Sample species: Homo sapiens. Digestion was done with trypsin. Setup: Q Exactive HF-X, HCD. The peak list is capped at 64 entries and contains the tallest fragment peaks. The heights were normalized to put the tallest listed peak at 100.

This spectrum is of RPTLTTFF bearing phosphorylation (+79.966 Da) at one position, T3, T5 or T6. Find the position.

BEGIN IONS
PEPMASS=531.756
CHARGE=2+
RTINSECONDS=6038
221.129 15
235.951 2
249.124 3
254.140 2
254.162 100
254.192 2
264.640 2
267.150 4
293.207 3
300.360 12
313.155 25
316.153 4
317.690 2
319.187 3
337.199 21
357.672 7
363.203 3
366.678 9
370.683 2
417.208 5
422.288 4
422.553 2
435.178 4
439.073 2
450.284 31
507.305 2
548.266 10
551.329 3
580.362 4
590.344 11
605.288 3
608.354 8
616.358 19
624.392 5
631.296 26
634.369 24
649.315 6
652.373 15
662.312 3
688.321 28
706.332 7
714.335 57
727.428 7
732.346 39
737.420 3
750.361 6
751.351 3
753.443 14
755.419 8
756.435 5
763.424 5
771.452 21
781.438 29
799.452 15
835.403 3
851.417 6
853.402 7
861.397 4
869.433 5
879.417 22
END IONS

T3, not T5, is consistent with b(3) at 435.178 and b(4) at 548.266. Ion evidence (b(3) at 435.178, b(4) at 548.266 and b(5) at 649.315) fits T3, not T6. The site is T3: RPT[Phospho]LTTFF.

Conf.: high
Assignments: 221.129 (int TF-CO), 249.124 (int TF), 254.162 (b(2)), 313.155 (y(2)), 316.153 (b(5)-H2O++), 337.199 (b(3)-H3PO4), 366.678 (b(6)-H2O++), 435.178 (b(3)), 450.284 (b(4)-H3PO4), 548.266 (b(4)), 551.329 (b(5)-H3PO4), 631.296 (b(5)-H2O), 649.315 (b(5)), 652.373 (b(6)-H3PO4), 732.346 (b(6)-H2O), 750.361 (b(6)), 799.452 (b(7)-H3PO4), 879.417 (b(7)-H2O)